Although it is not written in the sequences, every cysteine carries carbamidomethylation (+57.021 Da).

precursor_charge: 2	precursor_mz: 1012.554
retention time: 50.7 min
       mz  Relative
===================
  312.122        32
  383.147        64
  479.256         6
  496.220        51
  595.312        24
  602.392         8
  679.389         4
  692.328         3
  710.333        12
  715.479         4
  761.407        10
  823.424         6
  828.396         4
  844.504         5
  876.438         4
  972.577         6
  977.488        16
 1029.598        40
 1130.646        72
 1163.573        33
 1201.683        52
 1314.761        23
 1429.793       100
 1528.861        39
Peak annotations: 602.392 y6; 715.479 y7; 972.577 y9; 1029.598 y10; 1130.646 y11; 1201.683 y12; 1314.761 y13; 1429.793 y14; 1528.861 y15; 312.122 b3; 595.312 b6; 710.333 b7; 823.424 b8; 692.328 b7-H2O; 876.438 b9-H2O; 977.488 b10-H2O; 1163.573 b12-NH3
Possible peptides:
1. (+27.99)-DAPALVDLATGQEILATGIK | 0.40

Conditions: Species sampled: Arabidopsis thaliana. Conditions of this sample: strain: Col-0; time: 2.5 weeks growth; medium: soil, 16 hour photoperiod. The protein sample was treated with trypsin for digestion. Instrument = Q Exactive.